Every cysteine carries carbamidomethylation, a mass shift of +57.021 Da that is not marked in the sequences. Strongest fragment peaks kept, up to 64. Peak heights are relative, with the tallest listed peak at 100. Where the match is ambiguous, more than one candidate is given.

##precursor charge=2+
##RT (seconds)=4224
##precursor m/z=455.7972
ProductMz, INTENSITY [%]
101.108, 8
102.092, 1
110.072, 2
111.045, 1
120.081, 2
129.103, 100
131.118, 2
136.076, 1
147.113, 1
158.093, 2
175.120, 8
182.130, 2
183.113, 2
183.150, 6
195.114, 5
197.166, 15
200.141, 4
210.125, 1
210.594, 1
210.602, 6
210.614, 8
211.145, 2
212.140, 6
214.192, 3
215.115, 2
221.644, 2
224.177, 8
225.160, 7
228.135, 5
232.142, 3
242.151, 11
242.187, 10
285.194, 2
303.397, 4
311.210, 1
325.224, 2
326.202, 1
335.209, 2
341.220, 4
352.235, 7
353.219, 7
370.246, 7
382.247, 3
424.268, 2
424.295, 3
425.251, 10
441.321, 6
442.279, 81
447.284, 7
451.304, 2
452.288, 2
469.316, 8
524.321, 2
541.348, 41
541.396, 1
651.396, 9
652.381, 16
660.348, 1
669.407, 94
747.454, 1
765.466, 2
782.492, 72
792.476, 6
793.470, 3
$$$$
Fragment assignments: y1 +R (175.120), y2 +G (232.142), y4 +PL (442.279), y4^2 (221.644), y5 +V (541.348), y6 +Q (669.407), y6^2 (335.209), y7 +L (782.492), b2 +KL (242.187), b3 +Q (370.246), b4 +V (469.316), y1-NH3 (158.093), y2-NH3 (215.115), y4-H2O (424.268), y4-NH3 (425.251), y5-NH3 (524.321), y6-NH3 (652.381), y7-NH3 (765.466), b2-H2O (224.177), b2-NH3 (225.160), b3-H2O (352.235), b3-NH3 (353.219), b4-H2O (451.304), b4-NH3 (452.288), a1 (101.108), a2 (214.192), a4 (441.321), parent-NH3^2 (447.284), int(PL-CO) (183.150), int(QV-CO) (200.141), int(PL) (211.145), int(QV) (228.135), int(LQ) (242.151), int(LQV) (341.220)
Peptide matches:
#1 KLQVPLGR [very high]
Modified residues: none
Chemical formula: C41H75N13O10
Precursor error: +4.2 ppm
Intensity explained: 70%
Bond coverage: 6 of 7
From protein: Medium-chain acyl-CoA ligase ACSF2, mitochondrial (Acsf2, Q9VMR6)
Location: 339-346
Neutral mass: 909.580 Da
Residues the ladder does not order: P5-L6

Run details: Sample species: Drosophila melanogaster. Digestion of the proteins employed trypsin. Fragmentation used: HCD.